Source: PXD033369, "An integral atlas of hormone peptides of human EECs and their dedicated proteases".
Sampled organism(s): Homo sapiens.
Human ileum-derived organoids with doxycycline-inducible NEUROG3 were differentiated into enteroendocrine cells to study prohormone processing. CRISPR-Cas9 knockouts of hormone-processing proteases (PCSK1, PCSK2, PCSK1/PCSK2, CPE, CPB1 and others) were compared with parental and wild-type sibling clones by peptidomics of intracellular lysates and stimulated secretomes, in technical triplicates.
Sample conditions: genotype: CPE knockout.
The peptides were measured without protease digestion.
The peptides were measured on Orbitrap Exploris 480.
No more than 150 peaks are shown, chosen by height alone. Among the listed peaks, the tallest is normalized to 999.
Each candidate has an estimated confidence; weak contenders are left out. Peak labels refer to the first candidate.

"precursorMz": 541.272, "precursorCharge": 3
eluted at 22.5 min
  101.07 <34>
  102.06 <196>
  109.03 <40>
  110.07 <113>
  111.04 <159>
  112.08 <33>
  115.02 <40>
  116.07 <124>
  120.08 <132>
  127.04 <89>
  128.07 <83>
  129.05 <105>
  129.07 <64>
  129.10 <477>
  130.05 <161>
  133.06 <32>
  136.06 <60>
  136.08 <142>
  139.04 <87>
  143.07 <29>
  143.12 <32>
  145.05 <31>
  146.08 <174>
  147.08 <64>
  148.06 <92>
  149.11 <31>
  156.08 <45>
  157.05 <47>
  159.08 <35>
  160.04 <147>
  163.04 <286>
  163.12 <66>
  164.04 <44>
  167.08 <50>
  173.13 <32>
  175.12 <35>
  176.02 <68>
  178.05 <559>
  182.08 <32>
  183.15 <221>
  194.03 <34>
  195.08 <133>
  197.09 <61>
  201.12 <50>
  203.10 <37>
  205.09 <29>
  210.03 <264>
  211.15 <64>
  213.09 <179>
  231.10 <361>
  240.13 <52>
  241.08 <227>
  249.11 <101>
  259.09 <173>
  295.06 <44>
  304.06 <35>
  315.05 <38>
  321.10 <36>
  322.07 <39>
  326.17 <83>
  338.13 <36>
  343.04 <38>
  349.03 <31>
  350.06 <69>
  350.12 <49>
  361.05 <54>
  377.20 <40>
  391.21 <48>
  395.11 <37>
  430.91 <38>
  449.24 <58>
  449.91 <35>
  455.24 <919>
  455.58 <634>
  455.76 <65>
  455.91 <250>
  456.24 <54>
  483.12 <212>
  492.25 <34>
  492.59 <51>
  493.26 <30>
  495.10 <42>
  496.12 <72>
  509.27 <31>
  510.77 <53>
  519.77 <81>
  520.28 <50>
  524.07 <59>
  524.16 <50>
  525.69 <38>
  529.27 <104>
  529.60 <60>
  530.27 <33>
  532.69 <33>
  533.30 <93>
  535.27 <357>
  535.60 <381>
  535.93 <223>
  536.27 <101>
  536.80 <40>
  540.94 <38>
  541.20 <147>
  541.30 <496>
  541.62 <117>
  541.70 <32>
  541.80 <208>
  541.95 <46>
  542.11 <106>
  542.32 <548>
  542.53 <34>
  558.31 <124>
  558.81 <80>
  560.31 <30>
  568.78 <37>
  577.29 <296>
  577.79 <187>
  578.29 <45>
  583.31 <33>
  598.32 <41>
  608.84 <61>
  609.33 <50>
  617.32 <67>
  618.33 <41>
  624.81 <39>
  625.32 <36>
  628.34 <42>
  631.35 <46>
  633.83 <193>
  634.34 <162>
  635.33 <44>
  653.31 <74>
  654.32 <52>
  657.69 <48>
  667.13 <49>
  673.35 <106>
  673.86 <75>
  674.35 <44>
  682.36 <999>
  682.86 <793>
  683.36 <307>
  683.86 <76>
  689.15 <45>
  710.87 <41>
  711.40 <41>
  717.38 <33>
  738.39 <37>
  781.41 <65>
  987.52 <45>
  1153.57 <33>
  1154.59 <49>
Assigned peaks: [(102.06, "a1"), (120.08, "immonium F"), (130.05, "y1-H2O"), (148.06, "y1"), (231.10, "a2"), (241.08, "b2-H2O"), (249.11, "y2"), (259.09, "b2"), (326.17, "PID internal"), (338.13, "b3-H2O"), (377.20, "y3"), (391.21, "y6²⁺"), (455.24, "y11³⁺"), (455.58, "y11³⁺ iso1"), (455.91, "y11³⁺ iso2"), (456.24, "y11³⁺ iso3"), (510.77, "y8-H2O²⁺"), (519.77, "y8²⁺"), (535.27, "precursor-H2O³⁺"), (535.60, "precursor-H2O³⁺ iso1"), (535.93, "precursor-H2O³⁺ iso2"), (536.27, "precursor-H2O³⁺ iso3"), (568.78, "y9-NH3²⁺"), (577.29, "y9²⁺"), (577.79, "y9²⁺ iso1"), (578.29, "y9²⁺ iso2"), (583.31, "PIDEK internal"), (625.32, "y10-NH3²⁺"), (633.83, "y10²⁺"), (634.34, "y10²⁺ iso1"), (653.31, "y5"), (654.32, "y5 iso1"), (673.35, "y11-H2O²⁺"), (673.86, "y11-H2O²⁺ iso1"), (682.36, "y11²⁺"), (682.86, "y11²⁺ iso1"), (683.36, "y11²⁺ iso2"), (683.86, "y11²⁺ iso3"), (711.40, "PIDEKK internal"), (781.41, "y6"), (1153.57, "y9")]
Match: EEPIDEKKFEKTE, 99%
Mods: none; Taxon: Homo sapiens; Observed mass: 1620.794 Da; Order not fixed by the main ion series: E6-K7, F9-E10